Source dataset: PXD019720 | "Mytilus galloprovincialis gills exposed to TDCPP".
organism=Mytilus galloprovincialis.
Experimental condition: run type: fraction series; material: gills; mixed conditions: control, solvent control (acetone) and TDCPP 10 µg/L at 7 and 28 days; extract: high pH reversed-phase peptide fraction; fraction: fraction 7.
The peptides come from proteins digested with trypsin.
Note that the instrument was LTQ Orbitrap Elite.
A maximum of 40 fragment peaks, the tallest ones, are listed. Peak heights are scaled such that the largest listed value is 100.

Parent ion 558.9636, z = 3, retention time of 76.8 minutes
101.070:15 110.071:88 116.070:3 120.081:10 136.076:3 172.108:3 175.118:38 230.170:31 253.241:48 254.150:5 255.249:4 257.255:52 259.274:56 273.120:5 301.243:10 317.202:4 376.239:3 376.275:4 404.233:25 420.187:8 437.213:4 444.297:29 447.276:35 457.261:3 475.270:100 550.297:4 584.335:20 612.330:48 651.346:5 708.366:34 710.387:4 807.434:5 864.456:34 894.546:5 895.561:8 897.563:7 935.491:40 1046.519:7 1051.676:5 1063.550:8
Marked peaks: y1 175.118, y3 437.213, y4 550.297, y5 651.346, y6 708.366, y7 807.434, y8 864.456, y9 935.491, y10 1063.550, b1 317.202, b2 404.233, b3 475.270, b4 612.330, y2-NH3 273.120, y3-NH3 420.187, y10-NH3 1046.519, b3-H2O 457.261, a2 376.239, a3 447.276, a4 584.335, imm. Q 101.070, imm. H 110.071, imm. F 120.081, tag ion 230.170
Putative IDs:
1. [TMT6plex]-SSAHQAGVGTIFDR - 99%
PTMs: a TMT 6/10/11-plex tag on the N-terminus; Chemical formula: C69[13C]4H116N21[15N]O23; Matched intensity: 70%; Cleavages seen: 12 of 13; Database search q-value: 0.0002; Protein match: Retinoid X receptor alpha (MGAL_10B092503, A0A8B6BRQ6); Location: 314-327; Taxon: Mytilus galloprovincialis; Order not fixed by the main ion series: F12-D13